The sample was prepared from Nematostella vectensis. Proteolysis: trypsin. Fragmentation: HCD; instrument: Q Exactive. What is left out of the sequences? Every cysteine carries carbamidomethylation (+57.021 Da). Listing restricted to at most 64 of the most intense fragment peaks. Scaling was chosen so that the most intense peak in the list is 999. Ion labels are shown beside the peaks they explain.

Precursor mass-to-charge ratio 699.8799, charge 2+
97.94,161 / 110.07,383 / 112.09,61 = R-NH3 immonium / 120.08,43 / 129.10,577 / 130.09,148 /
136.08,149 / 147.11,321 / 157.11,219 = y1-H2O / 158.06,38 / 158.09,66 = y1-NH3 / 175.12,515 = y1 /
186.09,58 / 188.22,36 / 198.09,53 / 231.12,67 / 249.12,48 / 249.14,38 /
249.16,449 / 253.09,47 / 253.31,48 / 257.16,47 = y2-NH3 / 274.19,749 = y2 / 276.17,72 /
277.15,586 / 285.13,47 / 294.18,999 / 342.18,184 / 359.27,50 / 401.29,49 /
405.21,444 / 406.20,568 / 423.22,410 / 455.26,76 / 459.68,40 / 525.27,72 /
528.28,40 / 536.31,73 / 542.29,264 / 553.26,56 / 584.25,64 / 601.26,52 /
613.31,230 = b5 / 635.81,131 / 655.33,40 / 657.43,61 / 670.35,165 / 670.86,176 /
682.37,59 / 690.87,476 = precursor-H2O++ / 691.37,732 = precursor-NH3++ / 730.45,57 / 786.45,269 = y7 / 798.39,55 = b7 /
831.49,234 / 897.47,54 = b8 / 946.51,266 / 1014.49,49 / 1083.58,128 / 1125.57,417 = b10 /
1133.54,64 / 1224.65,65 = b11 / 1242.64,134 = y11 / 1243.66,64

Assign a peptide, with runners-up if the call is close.
* RPMIDGQVVEVR | high

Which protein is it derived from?
NadR/Ttd14 AAA domain-containing protein (NEMVEDRAFT_v1g194572, A7SXK8), residues 282 to 293.

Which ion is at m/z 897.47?
The ion b8 gives the peak at m/z 897.47; it corresponds to the first 8 residues (RPMIDGQV), charge 1+.

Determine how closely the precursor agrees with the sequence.
The calculated m/z is 699.8797, so the error is +0.2 ppm.

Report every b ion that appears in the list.
b5, b7, b8, b10 and b11.